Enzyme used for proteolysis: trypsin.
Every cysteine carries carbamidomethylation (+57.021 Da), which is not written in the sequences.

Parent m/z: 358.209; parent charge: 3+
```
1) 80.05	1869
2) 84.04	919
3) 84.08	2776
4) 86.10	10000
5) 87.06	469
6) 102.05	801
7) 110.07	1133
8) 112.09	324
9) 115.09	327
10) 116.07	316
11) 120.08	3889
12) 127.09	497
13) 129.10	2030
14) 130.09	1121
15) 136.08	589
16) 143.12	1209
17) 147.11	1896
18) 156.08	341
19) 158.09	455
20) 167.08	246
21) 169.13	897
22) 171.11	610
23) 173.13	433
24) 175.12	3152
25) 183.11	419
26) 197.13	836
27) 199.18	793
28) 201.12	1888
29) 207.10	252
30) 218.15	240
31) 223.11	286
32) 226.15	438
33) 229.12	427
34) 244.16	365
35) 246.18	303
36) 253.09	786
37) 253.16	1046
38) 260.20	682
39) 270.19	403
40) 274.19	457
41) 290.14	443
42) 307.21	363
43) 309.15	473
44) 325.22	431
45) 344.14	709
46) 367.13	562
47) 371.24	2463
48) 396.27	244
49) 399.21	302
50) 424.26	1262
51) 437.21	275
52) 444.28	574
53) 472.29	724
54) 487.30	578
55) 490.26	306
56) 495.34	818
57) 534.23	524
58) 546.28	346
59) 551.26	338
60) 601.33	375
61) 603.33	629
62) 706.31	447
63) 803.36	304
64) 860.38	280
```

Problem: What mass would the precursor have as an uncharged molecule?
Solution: A neutral mass of 1071.605 Da follows from (m/z − 1.00728) × 3.

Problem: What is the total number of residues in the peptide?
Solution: Peptide length = 9 residues.

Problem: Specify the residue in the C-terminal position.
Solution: R, that is, arginine.

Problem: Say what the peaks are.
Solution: y1 +R 175.12 | y2 +V 274.19 | y3 +P 371.24 | b2 +KP 226.15 | b3 +V 325.22 | b4 +F 472.29 | b5 +E 601.33 | y1-NH3 158.09 | b3-H2O 307.21 | E-H2O immonium 84.04 | K-NH3 immonium 84.08 | E immonium 102.05 | R-NH3 immonium 112.09 | F immonium 120.08

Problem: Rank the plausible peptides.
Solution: KPVFETPVR, 99%
Likely interfering peptide: LPGPCFSHR, 3+, precursor 357.51. Ions: y3 399.21 | y4 546.28 | y5 706.31 | y6 803.36 | y7 860.38